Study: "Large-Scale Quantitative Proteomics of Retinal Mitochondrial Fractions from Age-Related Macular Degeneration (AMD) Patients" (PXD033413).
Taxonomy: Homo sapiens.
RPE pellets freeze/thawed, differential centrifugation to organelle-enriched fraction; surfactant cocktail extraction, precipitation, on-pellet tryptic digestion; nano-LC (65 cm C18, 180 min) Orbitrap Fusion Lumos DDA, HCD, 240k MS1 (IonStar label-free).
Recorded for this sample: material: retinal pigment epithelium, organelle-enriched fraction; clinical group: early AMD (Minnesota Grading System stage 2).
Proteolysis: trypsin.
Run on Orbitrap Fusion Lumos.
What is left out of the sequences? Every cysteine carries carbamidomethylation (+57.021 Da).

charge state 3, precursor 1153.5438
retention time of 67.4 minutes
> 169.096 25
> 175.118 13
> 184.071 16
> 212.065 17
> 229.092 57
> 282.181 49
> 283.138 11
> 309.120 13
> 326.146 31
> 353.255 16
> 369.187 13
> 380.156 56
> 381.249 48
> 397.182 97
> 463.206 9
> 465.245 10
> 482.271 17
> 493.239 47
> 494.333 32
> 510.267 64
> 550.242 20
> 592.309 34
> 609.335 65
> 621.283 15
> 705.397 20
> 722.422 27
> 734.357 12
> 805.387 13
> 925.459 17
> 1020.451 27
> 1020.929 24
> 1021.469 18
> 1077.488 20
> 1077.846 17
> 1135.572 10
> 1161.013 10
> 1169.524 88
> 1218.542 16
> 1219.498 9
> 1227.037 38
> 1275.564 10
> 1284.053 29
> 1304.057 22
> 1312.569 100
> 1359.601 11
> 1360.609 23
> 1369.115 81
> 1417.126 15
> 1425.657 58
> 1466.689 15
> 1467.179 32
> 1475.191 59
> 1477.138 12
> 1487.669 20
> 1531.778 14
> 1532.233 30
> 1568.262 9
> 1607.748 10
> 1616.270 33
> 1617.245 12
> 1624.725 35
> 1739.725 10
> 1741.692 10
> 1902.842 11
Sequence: NNPAIVIIGNNGQIHYDHQN[Ammonia-loss]DGASQALASCQR (0.40) / NNPAIVIIGNNGQIHYDHQNDGASQ[Ammonia-loss]ALASCQR (0.20) / NNPAIVIIGNNGQIHYDHQ[Ammonia-loss]NDGASQALASCQR (0.05) / something unlisted (0.35)
Same sequence; the site is what is uncertain.
Precursor neutral mass: 3457.610 Da
Marked peaks (first sequence): 169.096 is internal-PA, 175.118 is y1, 212.065 is b2-NH3, 229.092 is b2, 282.181 is internal-PAI, 283.138 is internal-NPA, 309.120 is b3-NH3, 326.146 is b3, 369.187 is a4, 380.156 is b4-NH3, 381.249 is internal-PAIV, 397.182 is b4, 463.206 is y3, 482.271 is a5, 493.239 is b5-NH3, 494.333 is internal-PAIVI, 510.267 is b5, 550.242 is y4, 592.309 is b6-NH3, 609.335 is b6, 621.283 is y5, 705.397 is b7-NH3, 722.422 is b7, 734.357 is y6, 805.387 is y7, 1020.929 is y18(2+), 1077.488 is y19(2+), 1161.013 is y21-H2O(2+), 1218.542 is y22-NH3(2+), 1227.037 is y22(2+), 1275.564 is y23-NH3(2+), 1284.053 is y23(2+), 1304.057 is y24-NH3(2+), 1312.569 is y24(2+), 1360.609 is y13, 1369.115 is y25(2+), 1417.126 is y26-NH3(2+), 1425.657 is y26(2+), 1466.689 is y27-NH3(2+), 1467.179 is y27-NH3(2+) M+1, 1475.191 is y27(2+)